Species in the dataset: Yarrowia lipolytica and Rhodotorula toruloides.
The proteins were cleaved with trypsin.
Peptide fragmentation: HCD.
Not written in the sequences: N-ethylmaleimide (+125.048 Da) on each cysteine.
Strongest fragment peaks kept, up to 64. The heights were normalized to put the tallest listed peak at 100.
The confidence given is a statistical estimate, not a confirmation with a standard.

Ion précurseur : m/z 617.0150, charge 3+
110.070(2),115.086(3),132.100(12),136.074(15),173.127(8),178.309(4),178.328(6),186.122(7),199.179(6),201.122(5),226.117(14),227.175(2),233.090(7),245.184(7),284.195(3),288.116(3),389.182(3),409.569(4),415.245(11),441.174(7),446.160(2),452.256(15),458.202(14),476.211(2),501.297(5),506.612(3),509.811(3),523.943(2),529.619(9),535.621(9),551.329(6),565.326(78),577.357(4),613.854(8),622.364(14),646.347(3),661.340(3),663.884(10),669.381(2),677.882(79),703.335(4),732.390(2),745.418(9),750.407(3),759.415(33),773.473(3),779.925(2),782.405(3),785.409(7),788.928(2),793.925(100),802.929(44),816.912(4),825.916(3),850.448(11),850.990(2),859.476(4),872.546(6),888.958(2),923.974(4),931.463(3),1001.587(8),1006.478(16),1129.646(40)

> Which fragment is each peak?
110.070: immonium H
132.100: y1
136.074: immonium Y
173.127: internal SI-CO
201.122: internal SI
226.117: internal QP
227.175: y2-H2O
245.184: y2
284.195: b3
389.182: internal PQY
476.211: internal PQYS
501.297: b9^2+
565.326: b10^2+
577.357: b5
613.854: b11^2+
677.882: b12^2+
750.407: b13-H2O^2+
759.415: b13^2+
773.473: b7
793.925: b14-H2O^2+
802.929: b14^2+
859.476: b15^2+
872.546: b8
1001.587: b9
1129.646: b10

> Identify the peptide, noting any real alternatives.
LGLHRPVVEQPQYSIL
Confidence in the match: 0.99

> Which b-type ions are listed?
b3, b5, b7, b8, b9, b10, b11, b12, b13, b14 and b15.

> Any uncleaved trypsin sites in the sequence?
No missed sites.